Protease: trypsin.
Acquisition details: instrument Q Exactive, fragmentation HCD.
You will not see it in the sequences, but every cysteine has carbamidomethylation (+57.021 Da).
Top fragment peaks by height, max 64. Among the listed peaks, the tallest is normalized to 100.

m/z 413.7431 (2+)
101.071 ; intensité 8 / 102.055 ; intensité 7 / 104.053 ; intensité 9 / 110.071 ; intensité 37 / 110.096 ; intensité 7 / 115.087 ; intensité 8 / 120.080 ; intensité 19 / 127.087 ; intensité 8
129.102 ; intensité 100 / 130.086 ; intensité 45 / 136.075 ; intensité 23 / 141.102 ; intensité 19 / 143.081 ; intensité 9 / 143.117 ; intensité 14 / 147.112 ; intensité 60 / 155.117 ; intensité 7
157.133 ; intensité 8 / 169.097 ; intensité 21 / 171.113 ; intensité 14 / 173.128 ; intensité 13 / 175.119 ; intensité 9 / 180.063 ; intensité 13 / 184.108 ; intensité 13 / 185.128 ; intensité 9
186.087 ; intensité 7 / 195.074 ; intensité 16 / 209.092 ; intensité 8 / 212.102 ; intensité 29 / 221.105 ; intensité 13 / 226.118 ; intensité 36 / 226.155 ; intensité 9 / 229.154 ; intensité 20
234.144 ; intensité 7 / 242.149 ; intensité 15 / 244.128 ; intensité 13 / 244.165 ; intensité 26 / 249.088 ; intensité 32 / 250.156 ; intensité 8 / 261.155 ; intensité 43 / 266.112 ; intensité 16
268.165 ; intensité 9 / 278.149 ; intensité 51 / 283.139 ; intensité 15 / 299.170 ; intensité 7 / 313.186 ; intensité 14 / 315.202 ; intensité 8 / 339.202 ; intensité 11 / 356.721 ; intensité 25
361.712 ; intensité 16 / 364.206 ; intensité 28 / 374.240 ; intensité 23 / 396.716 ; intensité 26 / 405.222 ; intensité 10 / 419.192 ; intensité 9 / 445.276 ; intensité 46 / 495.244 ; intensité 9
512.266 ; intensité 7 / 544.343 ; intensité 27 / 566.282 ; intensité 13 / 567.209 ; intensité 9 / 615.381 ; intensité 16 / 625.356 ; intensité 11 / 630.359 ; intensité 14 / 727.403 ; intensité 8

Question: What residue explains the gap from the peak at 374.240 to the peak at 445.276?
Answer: Spacing 71.036 -> alanine (A), residue mass 71.037.

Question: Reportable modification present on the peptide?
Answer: No, none.

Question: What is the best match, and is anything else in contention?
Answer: NPAVAINK
Certainty: 0.99

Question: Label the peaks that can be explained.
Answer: y1-H2O (129.102), y1 (147.112), y4 (445.276), y1-NH3 (130.086), y2 (261.155), b2 (212.102), y5 (544.343), y7 2+ (356.721), y3 (374.240), y6 (615.381), b2-NH3 (195.074), b3-NH3 (266.112), b3 (283.139), AVA internal (242.149), y2-NH3 (244.128), a2 (184.108), PAVA internal (339.202), PAV internal (268.165), AIN internal (299.170)